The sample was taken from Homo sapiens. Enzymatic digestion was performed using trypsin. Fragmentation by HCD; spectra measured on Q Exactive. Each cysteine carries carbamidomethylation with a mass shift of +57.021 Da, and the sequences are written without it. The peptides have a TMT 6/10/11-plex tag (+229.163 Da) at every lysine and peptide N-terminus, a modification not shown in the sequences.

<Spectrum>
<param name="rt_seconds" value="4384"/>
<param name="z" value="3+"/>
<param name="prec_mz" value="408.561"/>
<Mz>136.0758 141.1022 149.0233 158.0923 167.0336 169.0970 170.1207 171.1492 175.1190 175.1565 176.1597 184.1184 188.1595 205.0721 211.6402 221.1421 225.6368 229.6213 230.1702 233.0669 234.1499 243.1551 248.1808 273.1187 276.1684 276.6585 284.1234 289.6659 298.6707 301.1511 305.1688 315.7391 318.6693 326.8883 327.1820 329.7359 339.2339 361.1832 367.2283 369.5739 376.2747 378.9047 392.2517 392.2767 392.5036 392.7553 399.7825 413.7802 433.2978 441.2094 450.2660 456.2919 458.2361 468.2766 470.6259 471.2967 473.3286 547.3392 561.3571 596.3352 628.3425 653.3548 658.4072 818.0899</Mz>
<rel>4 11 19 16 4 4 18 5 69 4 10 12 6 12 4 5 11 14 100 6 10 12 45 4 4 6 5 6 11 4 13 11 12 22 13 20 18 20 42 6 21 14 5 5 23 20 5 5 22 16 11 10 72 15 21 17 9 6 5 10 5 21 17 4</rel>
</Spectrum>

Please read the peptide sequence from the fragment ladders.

Neutral mass 1222.661 Da (precursor m/z 408.561, 3+).

In the y series, reading runs from the C-terminus and begins at water plus a proton (19.018):
y1 175.1190: +156.1012 = R
y ion 361.1832: +186.0642 = a gap (could be W, or A + D, or E + G, in either order)
y ion 458.2361: +97.0529 = P
y ion 628.3425: +170.1064 = a gap (could be A + V, or G + L/I, in either order)
Last y ion to whole peptide (MH+): 595.33 = a gap (residues unknown)

The b-ion series, read from the N-terminus, with a start of 1.007 (one proton):
b1 367.2283: +366.2210 = H with the terminal +229.16
b2 468.2766: +101.0483 = T
b3 596.3352: +128.0586 = Q
b4 653.3548: +57.0196 = G

The complement of y 458.2361 lies 113.08 from b 653.3548: L/I

These singly charged ions give only part of the sequence: HTQGLP[186.0642 Da]R. I and L are not distinguished.

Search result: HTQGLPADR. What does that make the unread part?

Gap 186.0642 -> AD (186.064)
Calculated mass 1222.662 Da; observed 1222.661 Da.

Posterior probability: 99%
Fragment ions:
141.1022 internal-PA-CO
158.0923 y(1)-NH3+
169.0970 internal-PA
175.1190 y(1)+
184.1184 b(1)++
225.6368 b(2)-H2O++
229.6213 y(4)++
230.1702 cleaved tag
273.1187 y(2)-NH3+
284.1234 internal-PAD
289.6659 b(3)-H2O++
298.6707 b(3)++
318.6693 b(4)-NH3++
327.1820 b(4)++
339.2339 a(1)+
361.1832 y(3)+
367.2283 b(1)+
441.2094 y(4)-NH3+
450.2660 b(2)-H2O+
458.2361 y(4)+
468.2766 b(2)+
596.3352 b(3)+
628.3425 y(6)+
653.3548 b(4)+